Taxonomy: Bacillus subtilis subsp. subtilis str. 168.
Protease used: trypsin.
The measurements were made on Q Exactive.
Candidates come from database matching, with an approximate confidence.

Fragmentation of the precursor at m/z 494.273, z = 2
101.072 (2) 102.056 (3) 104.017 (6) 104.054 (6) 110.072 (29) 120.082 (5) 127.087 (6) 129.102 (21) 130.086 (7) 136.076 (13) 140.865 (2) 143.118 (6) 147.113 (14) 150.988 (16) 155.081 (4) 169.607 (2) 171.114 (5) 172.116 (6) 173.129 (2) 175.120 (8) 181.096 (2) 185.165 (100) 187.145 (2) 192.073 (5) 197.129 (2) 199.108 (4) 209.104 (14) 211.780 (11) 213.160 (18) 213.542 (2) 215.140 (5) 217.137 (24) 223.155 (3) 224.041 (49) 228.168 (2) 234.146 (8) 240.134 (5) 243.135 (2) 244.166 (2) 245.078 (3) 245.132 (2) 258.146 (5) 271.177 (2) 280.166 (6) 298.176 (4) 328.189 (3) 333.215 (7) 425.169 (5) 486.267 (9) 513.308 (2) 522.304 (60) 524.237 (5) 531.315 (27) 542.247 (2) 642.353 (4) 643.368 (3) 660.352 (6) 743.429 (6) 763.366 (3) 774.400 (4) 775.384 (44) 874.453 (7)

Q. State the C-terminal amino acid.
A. K, that is, lysine.

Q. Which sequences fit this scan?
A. LVN[Deamidated]EPTVSK
Chance of being right: 99%

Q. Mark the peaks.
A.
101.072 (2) [none] 102.056 (3) [imm(E)] 104.017 (6) [none] 104.054 (6) [none] 110.072 (29) [none] 120.082 (5) [none] 127.087 (6) [none] 129.102 (21) [y1-H2O] 130.086 (7) [y1-NH3] 136.076 (13) [none] 140.865 (2) [none] 143.118 (6) [none] 147.113 (14) [y1] 150.988 (16) [none] 155.081 (4) [none] 169.607 (2) [none] 171.114 (5) [none] 172.116 (6) [none] 173.129 (2) [none] 175.120 (8) [none] 181.096 (2) [none] 185.165 (100) [a2] 187.145 (2) [none] 192.073 (5) [none] 197.129 (2) [none] 199.108 (4) [none] 209.104 (14) [none] 211.780 (11) [none] 213.160 (18) [b2] 213.542 (2) [none] 215.140 (5) [none] 217.137 (24) [none] 223.155 (3) [none] 224.041 (49) [none] 228.168 (2) [none] 234.146 (8) [y2] 240.134 (5) [none] 243.135 (2) [none] 244.166 (2) [none] 245.078 (3) [none] 245.132 (2) [none] 258.146 (5) [none] 271.177 (2) [none] 280.166 (6) [PTV-H2O internal] 298.176 (4) [PTV internal] 328.189 (3) [b3] 333.215 (7) [y3] 425.169 (5) [none] 486.267 (9) [none] 513.308 (2) [y5-H2O] 522.304 (60) [none] 524.237 (5) [none] 531.315 (27) [y5] 542.247 (2) [none] 642.353 (4) [y6-H2O] 643.368 (3) [none] 660.352 (6) [y6] 743.429 (6) [none] 763.366 (3) [none] 774.400 (4) [none] 775.384 (44) [y7] 874.453 (7) [y8]

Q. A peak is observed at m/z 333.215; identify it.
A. It is y3 at m/z 333.215: the last 3 residues (VSK), charge 1+.

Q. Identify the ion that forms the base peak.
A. m/z 185.165 represents a2, namely the first 2 residues (LV), charge 1+, minus CO.

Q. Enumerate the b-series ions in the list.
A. b2 and b3.

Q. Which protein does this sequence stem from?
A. Phosphoenolpyruvate-protein phosphotransferase (ptsI, P08838), residues 256 to 264.